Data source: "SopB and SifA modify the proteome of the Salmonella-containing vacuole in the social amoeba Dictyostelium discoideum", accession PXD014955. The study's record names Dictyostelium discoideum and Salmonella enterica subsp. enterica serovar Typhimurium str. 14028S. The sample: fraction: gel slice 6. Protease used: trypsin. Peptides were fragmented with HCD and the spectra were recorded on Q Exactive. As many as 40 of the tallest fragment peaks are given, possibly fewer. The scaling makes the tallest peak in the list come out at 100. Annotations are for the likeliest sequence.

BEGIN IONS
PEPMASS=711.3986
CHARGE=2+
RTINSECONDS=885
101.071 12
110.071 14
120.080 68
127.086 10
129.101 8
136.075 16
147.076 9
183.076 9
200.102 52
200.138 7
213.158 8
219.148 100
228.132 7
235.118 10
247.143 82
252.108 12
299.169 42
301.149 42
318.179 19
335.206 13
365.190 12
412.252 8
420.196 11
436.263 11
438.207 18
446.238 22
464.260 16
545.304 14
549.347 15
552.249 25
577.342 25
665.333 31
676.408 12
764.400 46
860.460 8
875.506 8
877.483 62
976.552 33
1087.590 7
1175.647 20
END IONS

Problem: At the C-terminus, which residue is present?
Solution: That is glutamine (Q).

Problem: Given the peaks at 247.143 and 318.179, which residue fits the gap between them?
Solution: With a residue mass of 71.037, alanine (A) matches the gap of 71.036.

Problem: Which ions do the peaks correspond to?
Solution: 147.076 [y1]; 301.149 [y3]; 438.207 [y4]; 552.249 [y5]; 665.333 [y6]; 764.400 [y7]; 877.483 [y8]; 976.552 [y9]; 1175.647 [y11]; 247.143 [b2]; 318.179 [b3]; 446.238 [b4]; 545.304 [b5]; 420.196 [y4-H2O]; 860.460 [y8-NH3]; 1087.590 [y10-NH3]; 219.148 [a2]; 200.102 [internal AQ]; 200.138 [internal QV-CO]; 213.158 [internal VI]; 228.132 [internal QV]; 235.118 [internal HP]; 252.108 [internal NH]; 299.169 [internal VAQ]; 365.190 [internal LNH]; 412.252 [internal AQVI]; 464.260 [internal VLNH]; 101.071 [imm(Q)]; 110.071 [imm(H)]; 120.080 [imm(F)]

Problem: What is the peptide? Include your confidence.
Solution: FVAQVIVLNHPGQ
Assignment confidence: 99%
Other possibilities: n/a

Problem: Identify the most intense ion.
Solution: The signal at m/z 219.148 is annotated a2: the first 2 residues (FV), charge 1+, minus CO.